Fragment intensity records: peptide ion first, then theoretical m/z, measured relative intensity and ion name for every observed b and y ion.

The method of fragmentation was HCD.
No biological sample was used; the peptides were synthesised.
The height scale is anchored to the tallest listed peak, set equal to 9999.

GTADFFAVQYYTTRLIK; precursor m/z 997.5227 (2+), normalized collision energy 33
147.1128 <1500> <y1+>
159.0764 <2099> <b2+>
230.1135 <600> <b3+>
260.1969 <900> <y2+>
345.1405 <4699> <b4+>
373.2809 <500> <y3+>
492.2089 <3200> <b5+>
529.3820 <1100> <y4+>
630.4297 <1400> <y5+>
639.2773 <1300> <b6+>
642.8691 <300> <y10++>
678.3877 <500> <y11++>
710.3144 <1600> <b7+>
731.4774 <3100> <y6+>
751.9219 <700> <y12++>
809.3828 <700> <b8+>
811.3859 <100> <b14++>
825.4561 <900> <y13++>
882.9696 <200> <y14++>
894.5407 <4699> <y7+>
937.4414 <300> <b9+>
1057.6040 <7699> <y8+>
1100.5048 <100> <b10+>
1185.6626 <9999> <y9+>
1284.7311 <6098> <y10+>
1355.7682 <6801> <y11+>
1502.8365 <3000> <y12+>
1649.9050 <400> <y13+>

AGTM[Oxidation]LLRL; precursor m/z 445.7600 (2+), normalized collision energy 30
129.0659 <700> <b2+>
132.1019 <1400> <y1+>
230.1135 <1300> <b3+>
288.2030 <3601> <y2+>
331.2069 <1300> <y5++>
377.1489 <600> <b4+>
380.2127 <1400> <b7++>
381.7307 <2700> <y6++>
401.2871 <5297> <y3+>
410.2415 <500> <y7++>
514.3712 <9999> <y4+>
661.4066 <5200> <y5+>
762.4542 <1200> <y6+>
819.4757 <1600> <y7+>

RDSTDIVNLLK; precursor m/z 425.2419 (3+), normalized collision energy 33
147.1128 <2199> <y1+>
260.1969 <1800> <y2+>
272.1353 <500> <b2+>
359.1674 <600> <b3+>
373.2809 <600> <y3+>
460.2150 <800> <b4+>
487.3239 <1700> <y4+>
575.2420 <9999> <b5+>
586.3923 <2700> <y5+>
688.3260 <1500> <b6+>
699.4763 <300> <y6+>
901.4374 <200> <b8+>

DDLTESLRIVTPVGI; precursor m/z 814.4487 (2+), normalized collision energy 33
132.1019 <700> <y1+>
189.1234 <2300> <y2+>
231.0612 <1300> <b2+>
288.1918 <1200> <y3+>
344.1452 <1200> <b3+>
385.2445 <9999> <y4+>
445.1929 <1100> <b4+>
465.7300 <1000> <b8++>
486.2922 <4499> <y5+>
522.2720 <200> <b9++>
622.3301 <400> <b11++>
661.2675 <200> <b6+>
670.8564 <600> <b12++>
854.5458 <1100> <y8+>
930.4527 <2300> <b8+>
967.6299 <1000> <y9+>
1043.5367 <2199> <b9+>
1054.6619 <1800> <y10+>
1142.6052 <6401> <b10+>
1183.7045 <1400> <y11+>
1243.6528 <8998> <b11+>
1284.7522 <1100> <y12+>
1439.7740 <1200> <b13+>
1496.7955 <600> <b14+>

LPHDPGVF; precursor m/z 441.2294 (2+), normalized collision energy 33
166.0863 <9999> <y1+>
211.1441 <400> <b2+>
265.1547 <400> <y2+>
309.1557 <300> <b6++>
348.2030 <800> <b3+>
419.2289 <400> <y4+>
463.2299 <2700> <b4+>
617.3042 <3798> <b6+>
716.3726 <2099> <b7+>
768.3675 <100> <y7+>